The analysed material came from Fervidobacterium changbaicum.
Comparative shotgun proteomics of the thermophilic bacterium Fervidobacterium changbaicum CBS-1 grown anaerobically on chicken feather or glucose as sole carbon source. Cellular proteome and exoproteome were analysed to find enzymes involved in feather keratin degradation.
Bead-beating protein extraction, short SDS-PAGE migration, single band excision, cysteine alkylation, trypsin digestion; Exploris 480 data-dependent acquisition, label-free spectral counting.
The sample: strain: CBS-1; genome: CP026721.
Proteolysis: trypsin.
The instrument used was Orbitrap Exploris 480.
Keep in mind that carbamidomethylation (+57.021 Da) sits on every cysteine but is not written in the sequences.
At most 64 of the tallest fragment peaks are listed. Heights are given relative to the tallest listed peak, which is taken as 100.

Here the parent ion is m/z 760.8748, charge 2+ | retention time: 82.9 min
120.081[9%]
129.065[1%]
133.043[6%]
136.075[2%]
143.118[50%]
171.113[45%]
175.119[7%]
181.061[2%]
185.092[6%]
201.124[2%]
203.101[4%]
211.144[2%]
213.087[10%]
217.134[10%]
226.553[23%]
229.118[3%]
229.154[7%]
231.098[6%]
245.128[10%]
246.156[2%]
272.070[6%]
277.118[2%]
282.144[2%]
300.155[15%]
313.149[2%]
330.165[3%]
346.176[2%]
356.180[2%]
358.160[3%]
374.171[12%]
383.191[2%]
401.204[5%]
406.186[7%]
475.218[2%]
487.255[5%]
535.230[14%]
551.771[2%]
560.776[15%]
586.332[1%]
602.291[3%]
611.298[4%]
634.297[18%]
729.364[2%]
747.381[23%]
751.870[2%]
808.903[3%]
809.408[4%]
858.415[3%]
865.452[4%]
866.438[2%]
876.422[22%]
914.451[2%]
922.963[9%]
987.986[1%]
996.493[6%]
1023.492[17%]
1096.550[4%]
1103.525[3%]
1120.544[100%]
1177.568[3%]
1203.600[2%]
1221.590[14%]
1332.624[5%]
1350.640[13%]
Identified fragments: y1 +R 175.119; y2 +A 246.156; y3 +C 406.186; y4 +E 535.230; y5 +V 634.297; y6 +L 747.381; y7 +E 876.422; y8 +F 1023.492; y9 +P 1120.544; y9++ 560.776; y10 +T 1221.590; y10++ 611.298; y11 +E 1350.640; b2 +AV 171.113; b3 +E 300.155; b4 +T 401.204; y6-H2O 729.364; y7-H2O 858.415; y9-NH3 1103.525; y9-H2O++ 551.771; y10-H2O++ 602.291; y11-H2O 1332.624; b3-H2O 282.144; b4-H2O 383.191; a2 143.118; parent-H2O++ 751.870; int. VE-CO 201.124; int. ET-CO 203.101; int. ET-H2O 213.087; int. PF-CO 217.134; int. VE 229.118; int. ET 231.098; int. PF 245.128; int. FE 277.118; int. VET 330.165; int. TPF 346.176; int. PFE 374.171; int. ETPF 475.218; int. PFEL 487.255; imm. F 120.081; imm. C(cam) 133.043
Top hit: AVETPFELVECAR
Reliability: very strong
Modifications: only the fixed ones; Chemical formula: C66H105N17O22S; Monoisotopic mass: 1519.7341 Da; Intensity explained: 83%; Bonds covered: 11 of 12; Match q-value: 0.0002; From protein: Formiminotransferase-cyclodeaminase (CBS1_04745, A0ABX5QUM4); Protein positions: 111-123; Species: Fervidobacterium changbaicum; Measured neutral mass: 1519.735 Da; Stretches of unproven order: A1-V2